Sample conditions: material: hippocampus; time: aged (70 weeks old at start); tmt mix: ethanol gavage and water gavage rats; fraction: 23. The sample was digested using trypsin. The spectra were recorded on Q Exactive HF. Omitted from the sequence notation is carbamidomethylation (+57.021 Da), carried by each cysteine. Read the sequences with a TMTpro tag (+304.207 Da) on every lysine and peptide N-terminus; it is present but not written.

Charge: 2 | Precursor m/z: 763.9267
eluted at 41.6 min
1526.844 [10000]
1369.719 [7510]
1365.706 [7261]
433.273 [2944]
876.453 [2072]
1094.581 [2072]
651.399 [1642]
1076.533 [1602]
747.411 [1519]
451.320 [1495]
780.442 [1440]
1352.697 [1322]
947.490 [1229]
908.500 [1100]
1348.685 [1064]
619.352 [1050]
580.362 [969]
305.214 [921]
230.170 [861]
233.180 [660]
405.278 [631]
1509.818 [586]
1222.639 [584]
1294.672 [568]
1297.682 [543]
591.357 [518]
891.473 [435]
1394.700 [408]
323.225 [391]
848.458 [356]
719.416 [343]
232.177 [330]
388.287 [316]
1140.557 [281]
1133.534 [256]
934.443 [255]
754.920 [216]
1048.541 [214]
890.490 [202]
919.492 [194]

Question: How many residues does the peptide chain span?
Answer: Its length is 7 residues.

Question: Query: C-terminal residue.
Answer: Lysine (K)

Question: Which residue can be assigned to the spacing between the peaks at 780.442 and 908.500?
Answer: The gap is 128.058, which matches glutamine (Q), residue mass 128.059.

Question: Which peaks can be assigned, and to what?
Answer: 305.214 [whole tag], 405.278 [a1], 433.273 [b1], 451.320 [y1], 580.362 [y2], 591.357 [a2], 619.352 [b2], 651.399 [y3], 719.416 [a3], 747.411 [b3], 754.920 [precursor-H2O++], 780.442 [y4], 848.458 [a4], 876.453 [b4], 890.490 [y5-H2O], 891.473 [y5-NH3], 908.500 [y5], 919.492 [a5], 947.490 [b5], 1048.541 [a6], 1076.533 [b6], 1094.581 [y6], 1526.844 [precursor]

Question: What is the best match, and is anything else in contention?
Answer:
#1 QWQEAEK, probability 99%

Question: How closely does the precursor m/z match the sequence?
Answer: The mass error is +0.2 ppm, as the calculated m/z is 763.9266.

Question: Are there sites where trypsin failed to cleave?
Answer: There are none.

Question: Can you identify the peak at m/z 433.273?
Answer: The signal at m/z 433.273 is annotated b1: the first residue (Q), charge 1+.

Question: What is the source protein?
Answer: Calmodulin regulated spectrin-associated protein family, member 3 (Camsap3, A0A8I6AHT4), residues 949 to 955.